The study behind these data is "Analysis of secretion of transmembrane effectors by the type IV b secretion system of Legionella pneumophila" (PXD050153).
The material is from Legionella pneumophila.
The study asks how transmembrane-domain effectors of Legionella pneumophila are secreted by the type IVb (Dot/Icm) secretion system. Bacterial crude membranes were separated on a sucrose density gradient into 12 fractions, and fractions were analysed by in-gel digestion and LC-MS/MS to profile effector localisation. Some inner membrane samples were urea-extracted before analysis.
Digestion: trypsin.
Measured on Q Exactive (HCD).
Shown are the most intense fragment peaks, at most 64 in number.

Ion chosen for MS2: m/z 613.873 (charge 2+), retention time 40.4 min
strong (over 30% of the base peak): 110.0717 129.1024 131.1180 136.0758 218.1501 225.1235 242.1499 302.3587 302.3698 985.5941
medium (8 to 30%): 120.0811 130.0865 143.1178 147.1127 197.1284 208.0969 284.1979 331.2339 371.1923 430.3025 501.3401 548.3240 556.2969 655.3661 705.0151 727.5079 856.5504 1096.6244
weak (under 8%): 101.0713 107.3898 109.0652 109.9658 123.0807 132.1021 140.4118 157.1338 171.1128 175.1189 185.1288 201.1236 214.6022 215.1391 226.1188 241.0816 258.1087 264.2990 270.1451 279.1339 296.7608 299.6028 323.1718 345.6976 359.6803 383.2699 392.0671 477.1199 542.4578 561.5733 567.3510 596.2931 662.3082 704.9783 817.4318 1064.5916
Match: LQEEILAVIAK
How sure: 99%
Next best: none
Share of listed intensity explained: 43%; Backbone bonds with an ion: 8 of 10; Neutral mass: 1225.731 Da
Interpreted peaks: 101.0713 imm Q; 129.1024 y1-H2O; 130.0865 y1-NH3; 147.1127 y1; 201.1236 y2-NH3; 218.1501 y2; 225.1235 b2-NH3; 242.1499 b2; 284.1979 internal LAV; 331.2339 y3; 371.1923 b3; 430.3025 y4; 501.3401 y5; 548.3240 y10-H2O(2+); 596.2931 b5-NH3; 727.5079 y7; 856.5504 y8; 985.5941 y9; 1096.6244 y10-NH3